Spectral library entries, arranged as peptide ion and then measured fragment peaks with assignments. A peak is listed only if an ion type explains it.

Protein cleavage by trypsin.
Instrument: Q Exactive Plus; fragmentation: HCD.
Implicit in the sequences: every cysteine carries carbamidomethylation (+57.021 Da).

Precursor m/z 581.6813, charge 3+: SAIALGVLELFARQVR
mz:120.080 int:6 immonium F
mz:129.101 int:7 GV-CO internal
mz:131.081 int:17 a2
mz:143.116 int:1 LG-CO internal
mz:157.095 int:2 GV internal
mz:157.132 int:13 AI-CO internal
mz:159.075 int:15 b2
mz:171.111 int:2 LG internal
mz:175.118 int:15 y1
mz:185.127 int:13 AI internal
mz:215.137 int:2 LE-CO internal
mz:242.148 int:4 ALG internal
mz:243.132 int:4 LE internal
mz:244.163 int:1 a3
mz:254.148 int:5 b3-H2O
mz:256.164 int:2 AIA internal
mz:270.179 int:5 LGV internal
mz:272.158 int:26 b3
mz:274.186 int:1 y2
mz:315.199 int:2 a4
mz:325.184 int:7 b4-H2O
mz:341.216 int:3 ALGV internal
mz:343.195 int:13 b4
mz:388.728 int:1 y6^2
mz:399.221 int:2 GVLE internal
mz:402.242 int:3 y3
mz:428.286 int:1 a5
mz:445.268 int:11 y7^2
mz:456.278 int:1 b5
mz:509.789 int:4 y8^2
mz:541.317 int:2 y4-NH3
mz:566.331 int:12 y9^2
mz:612.354 int:5 y5-NH3
mz:615.865 int:11 y10^2
mz:629.381 int:1 y5
mz:635.868 int:1 y11-NH3^2
mz:644.375 int:91 y11^2
mz:692.409 int:2 y12-NH3^2
mz:700.917 int:66 y12^2
mz:727.433 int:1 y13-H2O^2
mz:727.924 int:2 y13-NH3^2
mz:736.435 int:100 y13^2
mz:759.419 int:10 y6-NH3
mz:776.444 int:2 y6
mz:792.976 int:28 y14^2
mz:828.493 int:1 y15^2
mz:872.504 int:8 y7-NH3
mz:889.529 int:1 y7
mz:1001.543 int:8 y8-NH3
mz:1018.580 int:2 y8
mz:1131.650 int:2 y9
Certainty: 0.99

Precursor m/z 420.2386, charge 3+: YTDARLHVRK
mz:110.072 int:12 immonium H
mz:112.087 int:2 immonium R-NH3
mz:129.102 int:21 y1-H2O
mz:130.086 int:12 y1-NH3
mz:136.076 int:100 immonium Y
mz:147.113 int:10 y1
mz:217.082 int:1 TD internal
mz:237.122 int:9 a2
mz:251.150 int:2 LH internal
mz:265.119 int:2 b2
mz:293.859 int:1 y7^3
mz:303.214 int:1 y2
mz:402.283 int:2 y3
mz:404.764 int:1 y6^2
mz:414.561 int:1 precursor-NH3^3
mz:431.770 int:5 y7-NH3^2
mz:440.285 int:41 y7^2
mz:497.798 int:21 y8^2
mz:539.814 int:5 y9-NH3^2
mz:548.322 int:31 y9^2
mz:652.422 int:3 y5
Certainty: 0.99

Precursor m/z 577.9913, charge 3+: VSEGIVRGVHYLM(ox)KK
mz:129.102 int:100 y1-H2O
mz:130.086 int:38 y1-NH3
mz:136.075 int:91 immonium Y
mz:147.112 int:54 y1
mz:159.112 int:24 a2
mz:169.096 int:9 b2-H2O
mz:187.107 int:15 b2
mz:275.206 int:9 y2
mz:298.140 int:5 b3-H2O
mz:449.266 int:10 b9^2
mz:676.910 int:13 y12-CH4SO^2
mz:708.905 int:18 y12^2
mz:741.432 int:16 b7
mz:773.431 int:15 y13^2
mz:784.947 int:29 y14-CH4SO^2
mz:785.449 int:31 y14-CH4SO^2+i
mz:798.448 int:6 b8
mz:816.940 int:38 y14^2
mz:897.528 int:11 b9
Certainty: 0.99